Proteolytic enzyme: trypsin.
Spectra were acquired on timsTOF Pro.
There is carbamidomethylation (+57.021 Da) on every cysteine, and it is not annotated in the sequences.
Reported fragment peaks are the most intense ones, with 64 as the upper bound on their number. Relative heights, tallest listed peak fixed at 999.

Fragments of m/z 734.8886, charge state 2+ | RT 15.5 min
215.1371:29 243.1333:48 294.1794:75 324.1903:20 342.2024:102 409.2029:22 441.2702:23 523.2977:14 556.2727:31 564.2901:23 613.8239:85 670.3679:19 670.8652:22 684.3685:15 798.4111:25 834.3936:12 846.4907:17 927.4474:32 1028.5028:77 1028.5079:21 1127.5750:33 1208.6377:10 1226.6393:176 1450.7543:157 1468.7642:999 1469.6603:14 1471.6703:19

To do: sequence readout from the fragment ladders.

The neutral mass calculated from the precursor m/z 734.8886 and charge 2+ is 1467.763 Da.

y ladder, starting at 19.018 for water plus a proton, read from the C-terminus:
y2 294.1794: +275.1616 = a gap, perhaps F + K
y3 409.2029: +115.0235 = D
y4 556.2727: +147.0698 = F
y5 684.3685: +128.0958 = K
y6 798.4111: +114.0426 = N
y7 927.4474: +129.0363 = E
y8 1028.5028: +101.0554 = T
y9 1127.5750: +99.0722 = V
y10 1226.6393: +99.0643 = V
Spacing between the final y ion and MH+: 242.13 = a gap, perhaps E + L/I, or K + N

The b ions, taken from the N-terminus, build up from a proton (1.007):
b2 243.1333: +242.1260 = a gap, perhaps E + L/I, or K + N
b3 342.2024: +99.0691 = V
b4 441.2702: +99.0678 = V

The steps fix [242.1260]VVTENKFD[275.1616], where a mass stands for residues that they leave open.

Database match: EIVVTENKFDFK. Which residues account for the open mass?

242.1260 = EI (calculated 242.127)
275.1616 = FK (calculated 275.163)
The whole peptide comes to 1467.761 Da, against 1467.763 measured.

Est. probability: 0.99
Ions assigned:
* 294.1794 = y2
* 409.2029 = y3
* 556.2727 = y4
* 684.3685 = y5
* 798.4111 = y6
* 927.4474 = y7
* 1028.5028 = y8
* 1127.5750 = y9
* 564.2901 = y9++
* 1226.6393 = y10
* 613.8239 = y10++
* 670.3679 = y11++
* 243.1333 = b2
* 342.2024 = b3
* 441.2702 = b4
* 1208.6377 = y10-H2O
* 324.1903 = b3-H2O
* 215.1371 = a2
* 1468.7642 = precursor
* 670.8652 = y11++ 13C